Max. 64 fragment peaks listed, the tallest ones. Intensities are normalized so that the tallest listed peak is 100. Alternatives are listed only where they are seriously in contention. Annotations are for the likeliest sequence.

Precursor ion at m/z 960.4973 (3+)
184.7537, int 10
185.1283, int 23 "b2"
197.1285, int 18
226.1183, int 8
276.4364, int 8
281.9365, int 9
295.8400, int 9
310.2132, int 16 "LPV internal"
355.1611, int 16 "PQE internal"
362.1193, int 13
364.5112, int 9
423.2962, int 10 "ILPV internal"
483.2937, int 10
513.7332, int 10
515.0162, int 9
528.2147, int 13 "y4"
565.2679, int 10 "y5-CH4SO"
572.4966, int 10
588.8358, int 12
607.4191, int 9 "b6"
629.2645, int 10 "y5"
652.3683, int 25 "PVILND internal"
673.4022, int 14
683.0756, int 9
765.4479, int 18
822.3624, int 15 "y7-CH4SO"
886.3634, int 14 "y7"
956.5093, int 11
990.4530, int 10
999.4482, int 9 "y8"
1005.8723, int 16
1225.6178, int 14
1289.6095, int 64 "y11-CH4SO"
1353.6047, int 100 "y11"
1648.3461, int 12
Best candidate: AILPVILNDLVTYTPQEIQETSM(+15.99)M(+15.99)K, 0.90
Modifications: oxidation on M23 and oxidation on M24 | Molecular formula: C127H211N29O42S2 | Calculated monoisotopic mass: 2878.4708 Da | Share of listed intensity explained: 58% | Backbone bonds with an ion: 7 of 24 | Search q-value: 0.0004 | Protein: Exportin-T (LOS1, P33418) | Position in protein: 933-957 | Measured neutral mass: 2878.470 Da

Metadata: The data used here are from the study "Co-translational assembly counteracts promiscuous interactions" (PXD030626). This one is from Saccharomyces cerevisiae. Peptides were generated by digestion with trypsin. Data acquired on Orbitrap Fusion Lumos. Fragment m/z values are singly charged equivalents where a charge could be assigned, and as recorded otherwise.